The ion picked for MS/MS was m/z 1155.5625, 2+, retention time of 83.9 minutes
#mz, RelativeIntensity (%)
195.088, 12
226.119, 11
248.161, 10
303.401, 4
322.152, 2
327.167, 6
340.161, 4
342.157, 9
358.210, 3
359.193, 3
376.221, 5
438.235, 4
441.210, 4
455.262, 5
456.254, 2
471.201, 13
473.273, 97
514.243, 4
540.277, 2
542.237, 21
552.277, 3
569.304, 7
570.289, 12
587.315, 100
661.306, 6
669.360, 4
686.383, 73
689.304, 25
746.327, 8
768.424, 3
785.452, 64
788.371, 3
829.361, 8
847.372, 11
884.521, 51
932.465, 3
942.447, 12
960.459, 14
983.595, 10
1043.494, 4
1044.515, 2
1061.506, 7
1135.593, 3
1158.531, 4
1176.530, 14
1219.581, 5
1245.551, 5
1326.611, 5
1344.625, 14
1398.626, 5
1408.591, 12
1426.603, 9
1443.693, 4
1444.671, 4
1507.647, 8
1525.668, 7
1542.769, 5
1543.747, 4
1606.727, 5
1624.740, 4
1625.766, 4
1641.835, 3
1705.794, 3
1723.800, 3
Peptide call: GHFEAFGTLTDC[+47.9847]VVVVNPQTK (0.90)
Chemical formula: C101H156N26O34S; Calculated mass: 2309.0998 Da; Precursor error: +4.6 ppm; Share of listed intensity explained: 89%; Bond coverage: 18 of 20; Protein: Heterogeneous nuclear ribonucleoprotein A0 (HNRNPA0, Q13151); Location: 25-45; Measured neutral mass: 2309.110 Da; Order taken from the database: G1-H2, T20-K21
Identified fragments:
248.161	y2
376.221	y3
473.273	y4
587.315	y5
686.383	y6
785.452	y7
884.521	y8
983.595	y9
195.088	b2
342.157	b3
471.201	b4
542.237	b5
689.304	b6
746.327	b7
847.372	b8
960.459	b9
1061.506	b10
1176.530	b11
1426.603	b13
1525.668	b14
1624.740	b15
1723.800	b16
358.210	y3-H2O
359.193	y3-NH3
455.262	y4-H2O
569.304	y5-H2O
570.289	y5-NH3
669.360	y6-NH3
768.424	y7-NH3
829.361	b8-H2O
942.447	b9-H2O
1043.494	b10-H2O
1158.531	b11-H2O
1408.591	b13-H2O
1507.647	b14-H2O
1606.727	b15-H2O
1705.794	b16-H2O
514.243	a5
661.306	a6
932.465	a9
226.119	int PQ
327.167	int PQT
340.161	int NPQ
441.210	int NPQT

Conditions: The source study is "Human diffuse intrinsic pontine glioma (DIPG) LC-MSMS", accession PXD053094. The biological source of the sample is Homo sapiens. Experimental condition: material: anti-Flag immunoprecipitate from whole-cell lysate; extract: Flag affinity pull-down, SDS-PAGE gel bands. Proteolysis was carried out with trypsin. Peptides were fragmented with HCD and the spectra were recorded on Q Exactive HF.